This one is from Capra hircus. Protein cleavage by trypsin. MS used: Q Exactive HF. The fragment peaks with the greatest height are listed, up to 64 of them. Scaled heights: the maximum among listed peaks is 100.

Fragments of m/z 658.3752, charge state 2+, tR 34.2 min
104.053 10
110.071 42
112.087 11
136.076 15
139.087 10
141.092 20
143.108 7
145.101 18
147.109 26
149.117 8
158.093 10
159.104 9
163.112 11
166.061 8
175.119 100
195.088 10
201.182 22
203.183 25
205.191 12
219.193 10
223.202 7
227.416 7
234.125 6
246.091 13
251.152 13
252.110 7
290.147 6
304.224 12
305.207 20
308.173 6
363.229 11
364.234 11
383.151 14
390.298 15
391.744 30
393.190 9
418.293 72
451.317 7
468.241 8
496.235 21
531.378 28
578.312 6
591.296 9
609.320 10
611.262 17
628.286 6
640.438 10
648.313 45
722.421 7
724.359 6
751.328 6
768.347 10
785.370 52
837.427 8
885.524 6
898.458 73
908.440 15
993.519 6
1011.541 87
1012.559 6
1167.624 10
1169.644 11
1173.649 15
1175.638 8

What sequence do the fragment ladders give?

A precursor at m/z 658.3752 with charge 2+ means a neutral mass of 1314.736 Da.

y series, C-terminal residue first, counted from water plus a proton (19.018):
y1 175.119: +156.101 = R
y2 290.147: +115.028 = D
y ion 591.296: +301.149 = a stretch that the mass alone does not identify
y ion 648.313: +57.017 = G
y ion 785.370: +137.057 = H
y ion 898.458: +113.088 = L/I
Remainder from the last y ion to MH+: 417.29 = L/I with the terminal +304.21

b ladder from the N-terminus, baseline proton = 1.007:
b1 418.293: +417.286 = L/I with the terminal +304.21
b2 531.378: +113.085 = L/I

These singly charged ions give only part of the sequence: (itraq8)-LLHG<301.149>DR. Mass does not tell L from I, so L stands for either.

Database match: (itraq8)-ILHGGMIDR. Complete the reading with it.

GMI accounts for the 301.149 gap (calc. 301.146).
The whole peptide comes to 1314.738 Da, against 1314.736 measured.

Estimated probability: 99%
Peak identities:
immonium M: 104.053
immonium H: 110.071
immonium R-NH3: 112.087
y1-NH3: 158.093
y1: 175.119
internal-HG: 195.088
internal-GGM: 246.091
internal-LH: 251.152
internal-HGG: 252.110
y2: 290.147
internal-LHG: 308.173
b4++: 363.229
internal-HGGM: 383.151
a1: 390.298
b5++: 391.744
y7++: 393.190
b1: 418.293
b2: 531.378
y5: 591.296
a3: 640.438
y6: 648.313
y7-NH3: 768.347
y7: 785.370
y8: 898.458